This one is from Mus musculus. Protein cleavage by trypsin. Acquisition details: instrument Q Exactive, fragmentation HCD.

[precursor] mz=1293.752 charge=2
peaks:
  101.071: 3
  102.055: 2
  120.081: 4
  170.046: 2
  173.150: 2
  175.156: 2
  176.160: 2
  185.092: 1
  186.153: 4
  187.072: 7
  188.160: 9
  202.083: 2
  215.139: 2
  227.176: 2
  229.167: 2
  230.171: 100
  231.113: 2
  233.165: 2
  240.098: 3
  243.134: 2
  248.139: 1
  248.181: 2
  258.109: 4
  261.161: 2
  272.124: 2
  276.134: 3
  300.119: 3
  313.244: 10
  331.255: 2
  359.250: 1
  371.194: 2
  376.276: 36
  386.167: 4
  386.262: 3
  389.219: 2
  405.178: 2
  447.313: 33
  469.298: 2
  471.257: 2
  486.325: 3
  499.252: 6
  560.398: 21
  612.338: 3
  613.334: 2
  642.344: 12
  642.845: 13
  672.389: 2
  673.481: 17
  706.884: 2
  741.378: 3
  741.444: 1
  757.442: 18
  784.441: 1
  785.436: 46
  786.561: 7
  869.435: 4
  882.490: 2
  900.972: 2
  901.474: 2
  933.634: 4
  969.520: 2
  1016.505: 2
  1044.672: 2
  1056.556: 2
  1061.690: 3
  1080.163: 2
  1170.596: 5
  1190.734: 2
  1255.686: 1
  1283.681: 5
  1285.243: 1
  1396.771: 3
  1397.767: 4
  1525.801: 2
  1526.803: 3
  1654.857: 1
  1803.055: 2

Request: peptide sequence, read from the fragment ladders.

Precursor m/z 1293.752, charge 2+, neutral mass 2585.489 Da.

Start at 19.018 (water plus a proton) and follow the y series from the C-terminus:
y1 376.276: +357.258 = K(+229.16)
y2 447.313: +71.037 = A
y3 560.398: +113.085 = L/I
y4 673.481: +113.083 = L/I
y5 786.561: +113.080 = L/I
y6 933.634: +147.073 = F
y7 1061.690: +128.056 = Q
y8 1190.734: +129.044 = E
Gap from the last y ion to MH+: 1395.76 = a gap, left open

b ladder as read from the N-terminus, with a proton (1.007) as the base:
b 300.119: +299.112 = a gap, left open
b 785.436: +485.317 = a gap that could be K(+229.16) + Q
b 882.490: +97.054 = P
b 969.520: +87.030 = S
b 1056.556: +87.036 = S
b 1170.596: +114.040 = N
b 1283.681: +113.085 = L/I
b 1396.771: +113.090 = L/I
b 1525.801: +129.030 = E

Sequence with mass gaps: <gap 299.112><gap 485.317>PSSNLLEQFLLLAK[TMT6plex]. Mass does not tell L from I, so L stands for either.

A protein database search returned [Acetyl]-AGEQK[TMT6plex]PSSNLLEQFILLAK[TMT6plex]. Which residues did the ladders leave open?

[Acetyl]-AGE weighs 299.112, for the gap of 299.112.
QK[TMT6plex] weighs 485.316, for the gap of 485.317.
Whole peptide: calculated 2585.483 Da, measured 2585.489.

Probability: 0.99
Peak labels: 230.171: tag ion; 785.436: b5; 376.276: y1; 447.313: y2; 560.398: y3; 757.442: a5; 673.481: y4; 642.845: b10++ M+1; 642.344: b10++; 187.072: int(GE); 786.561: y5; 499.252: int(PSSNL); 1170.596: b9; 1283.681: b10; 258.109: int(EQ); 933.634: y6; 386.167: int(PSSN); 120.081: imm(F); 1397.767: b11 M+1; 1526.803: b12 M+1; 300.119: b3; 1396.771: b11; 1061.690: y7; 486.325: int(QK[TMT6plex]); 240.098: int(EQ-H2O); 612.338: int(PSSNLL); 101.071: imm(Q); 276.134: int(QF); 1190.734: y8; 243.134: int(LE); 389.219: int(QFI); 371.194: int(LEQ); 901.474: b14++ M+1; 969.520: b7; 102.055: imm(E); 1525.801: b12; 672.389: int(GEQK[TMT6plex]); 261.161: int(FI); 233.165: int(FI-CO); 900.972: b14++; 1056.556: b8; 227.176: int(LL); 882.490: b6; 1080.163: y15++; 215.139: int(LE-CO); 1044.672: y7-NH3; 202.083: int(SN); 405.178: int(EQF); 272.124: a3; 248.139: int(QF-CO); 1255.686: a10; 1285.243: precursor-NH3++; 359.250: y1-NH3; 185.092: int(PS)